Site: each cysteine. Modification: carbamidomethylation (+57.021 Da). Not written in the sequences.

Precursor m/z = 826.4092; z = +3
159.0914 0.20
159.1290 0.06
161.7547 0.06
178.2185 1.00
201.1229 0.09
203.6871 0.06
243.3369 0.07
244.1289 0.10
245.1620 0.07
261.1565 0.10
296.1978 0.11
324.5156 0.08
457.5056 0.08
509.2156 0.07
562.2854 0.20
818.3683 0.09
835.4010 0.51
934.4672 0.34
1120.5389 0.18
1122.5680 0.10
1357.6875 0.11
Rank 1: VTLWK[GG]ESVDGQWVCISDVNK (90%)
Molecular formula: C109H169N29O35S
Error: +0.0 ppm
Explained intensity: 55%
Neutral mass: 2476.206 Da
Interpreted peaks:
261.1565,y(2) +NK
562.2854,y(5) +SDV
835.4010,y(7) +CI
934.4672,y(8) +V
1120.5389,y(9) +W
201.1229,b(2) +VT
1357.6875,b(11)
244.1289,y(2)-NH3
818.3683,y(7)-NH3
296.1978,b(3)-H2O
159.0914,immonium W

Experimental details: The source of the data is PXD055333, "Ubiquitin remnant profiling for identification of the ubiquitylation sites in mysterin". Sample from Homo sapiens. The sample: strain: HEK293T; material: cells; genotype: mysterin wild type overexpression; extract: K-ε-GG ubiquitin remnant peptide enrichment. Digest: trypsin. Precursors were fragmented using HCD; instrument: Orbitrap Fusion Lumos.